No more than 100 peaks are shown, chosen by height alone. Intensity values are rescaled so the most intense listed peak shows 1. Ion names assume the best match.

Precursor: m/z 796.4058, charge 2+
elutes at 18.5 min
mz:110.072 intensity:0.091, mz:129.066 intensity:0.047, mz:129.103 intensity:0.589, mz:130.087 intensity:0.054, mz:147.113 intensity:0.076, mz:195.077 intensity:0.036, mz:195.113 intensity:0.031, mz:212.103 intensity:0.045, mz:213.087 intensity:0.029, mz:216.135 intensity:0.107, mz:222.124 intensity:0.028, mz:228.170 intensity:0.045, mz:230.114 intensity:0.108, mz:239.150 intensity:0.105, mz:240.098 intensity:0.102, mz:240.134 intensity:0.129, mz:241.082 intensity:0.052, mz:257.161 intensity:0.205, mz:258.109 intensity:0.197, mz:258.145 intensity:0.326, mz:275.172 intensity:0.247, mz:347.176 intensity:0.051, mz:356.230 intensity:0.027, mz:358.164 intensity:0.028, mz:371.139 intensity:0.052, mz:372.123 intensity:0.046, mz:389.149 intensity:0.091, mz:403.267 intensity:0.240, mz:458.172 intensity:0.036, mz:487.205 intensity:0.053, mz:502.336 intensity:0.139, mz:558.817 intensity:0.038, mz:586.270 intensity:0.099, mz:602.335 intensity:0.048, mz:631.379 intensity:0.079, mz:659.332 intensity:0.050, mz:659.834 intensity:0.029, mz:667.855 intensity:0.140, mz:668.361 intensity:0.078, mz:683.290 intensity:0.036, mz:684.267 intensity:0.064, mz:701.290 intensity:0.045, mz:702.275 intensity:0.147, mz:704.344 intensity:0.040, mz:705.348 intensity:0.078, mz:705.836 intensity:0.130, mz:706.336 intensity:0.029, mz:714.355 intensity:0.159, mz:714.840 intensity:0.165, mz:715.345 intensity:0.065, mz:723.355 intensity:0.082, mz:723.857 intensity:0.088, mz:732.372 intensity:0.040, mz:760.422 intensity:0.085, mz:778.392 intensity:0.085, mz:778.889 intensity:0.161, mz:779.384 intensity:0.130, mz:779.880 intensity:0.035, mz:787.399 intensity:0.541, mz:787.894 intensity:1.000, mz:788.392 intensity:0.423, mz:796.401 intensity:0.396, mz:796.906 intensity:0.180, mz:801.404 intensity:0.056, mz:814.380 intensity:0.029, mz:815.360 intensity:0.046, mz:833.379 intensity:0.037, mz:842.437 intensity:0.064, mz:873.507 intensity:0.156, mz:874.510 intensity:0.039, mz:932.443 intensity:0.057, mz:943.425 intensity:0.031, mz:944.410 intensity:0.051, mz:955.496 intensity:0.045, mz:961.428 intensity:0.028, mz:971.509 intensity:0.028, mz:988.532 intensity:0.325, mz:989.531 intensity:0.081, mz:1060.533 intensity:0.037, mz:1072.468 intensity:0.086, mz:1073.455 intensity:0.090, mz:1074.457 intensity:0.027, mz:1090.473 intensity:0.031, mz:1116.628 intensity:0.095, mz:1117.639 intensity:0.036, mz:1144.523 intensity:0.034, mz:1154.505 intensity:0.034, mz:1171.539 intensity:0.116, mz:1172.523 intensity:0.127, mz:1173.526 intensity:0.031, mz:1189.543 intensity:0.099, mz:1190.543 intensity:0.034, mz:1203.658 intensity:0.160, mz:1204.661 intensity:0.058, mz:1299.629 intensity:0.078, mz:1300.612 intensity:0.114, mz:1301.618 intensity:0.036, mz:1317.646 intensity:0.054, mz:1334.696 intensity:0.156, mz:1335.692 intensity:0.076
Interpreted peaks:
m/z 787.894: p-NH3^2
m/z 129.103: y1-H2O
m/z 787.399: p-H2O^2
m/z 788.392: p-NH3^2 M+1
m/z 796.401: p^2
m/z 258.145: y2-NH3
m/z 988.532: y8
m/z 275.172: y2
m/z 403.267: y3
m/z 257.161: y2-H2O
m/z 258.109: b2
m/z 796.906: p^2 M+1
m/z 714.840: b12-NH3^2
m/z 1203.658: y10
m/z 1334.696: y11
m/z 873.507: y7
m/z 702.275: b6-NH3
m/z 667.855: y11^2
m/z 502.336: y4
m/z 1172.523: b10-NH3
m/z 1171.539: b10-H2O
m/z 1300.612: b11-NH3
m/z 230.114: a2
m/z 216.135: internal-SK
m/z 240.098: b2-H2O
m/z 1189.543: b10
m/z 586.270: b5-H2O
m/z 1116.628: y9
m/z 389.149: b3
m/z 1073.455: b9-NH3
m/z 723.857: y12-NH3^2
m/z 1072.468: b9-H2O
m/z 760.422: y6
m/z 723.355: b12^2
m/z 989.531: y8 M+1
m/z 631.379: y5
m/z 1299.629: b11-H2O
m/z 668.361: y11^2 M+1
m/z 147.113: y1
m/z 1335.692: y11 M+1
m/z 715.345: b12-NH3^2 M+1
m/z 1204.661: y10 M+1
m/z 130.087: y1-NH3
m/z 1317.646: b11
m/z 487.205: internal-DLEE
m/z 241.082: b2-NH3
m/z 371.139: b3-H2O
m/z 944.410: b8-NH3
m/z 347.176: internal-MSK
m/z 602.335: y10^2
m/z 815.360: b7-NH3
m/z 372.123: b3-NH3
m/z 228.170: internal-VK
m/z 701.290: b6-H2O
m/z 732.372: y12^2
m/z 874.510: y7 M+1
m/z 558.817: y9^2
m/z 1301.618: b11-NH3 M+1
m/z 458.172: b4-H2O
m/z 1117.639: y9 M+1
m/z 1190.543: b10 M+1
m/z 943.425: b8-H2O
m/z 1090.473: b9
m/z 1173.526: b10-NH3 M+1
m/z 814.380: b7-H2O
m/z 971.509: y8-NH3
m/z 961.428: b8
m/z 358.164: internal-DLE
m/z 1074.457: b9-NH3 M+1
m/z 356.230: internal-VKQ
Shortlist:
  QEMSKDLEEVKQK | 99%
Mods: none; Molecular formula: C66H114N18O25S; Precursor error: +3.0 ppm; Matched intensity: 82%; Observed mass: 1590.797 Da

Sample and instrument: Taxonomy: Ursus arctos arctos. Peptides were produced with trypsin as the protease. Fragmentation by HCD; spectra measured on Q Exactive HF.